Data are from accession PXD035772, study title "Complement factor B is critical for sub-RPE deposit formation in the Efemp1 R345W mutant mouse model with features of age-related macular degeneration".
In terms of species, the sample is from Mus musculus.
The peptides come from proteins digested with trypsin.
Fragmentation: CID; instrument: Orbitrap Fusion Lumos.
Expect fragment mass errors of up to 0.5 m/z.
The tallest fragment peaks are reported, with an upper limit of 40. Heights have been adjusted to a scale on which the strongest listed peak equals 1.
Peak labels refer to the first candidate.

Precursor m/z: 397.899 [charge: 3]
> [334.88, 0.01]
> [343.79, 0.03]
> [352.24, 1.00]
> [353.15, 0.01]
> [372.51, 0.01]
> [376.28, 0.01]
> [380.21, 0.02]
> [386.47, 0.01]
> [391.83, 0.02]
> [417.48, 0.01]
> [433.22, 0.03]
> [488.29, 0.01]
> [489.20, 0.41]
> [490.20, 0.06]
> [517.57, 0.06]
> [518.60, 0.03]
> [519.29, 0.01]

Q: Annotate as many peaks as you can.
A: 352.24 = y4(2+); 489.20 = b3; 490.20 = b3 iso1; 433.22 = y2; 380.21 = b5(2+)

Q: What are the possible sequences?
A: [+229.1629]-SGDNRGK[+229.1629] [0.90]

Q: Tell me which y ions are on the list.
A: y2 and y4.

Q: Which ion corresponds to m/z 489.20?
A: Identity of m/z 489.20: b3 - the first 3 residues (SGD), charge 1+.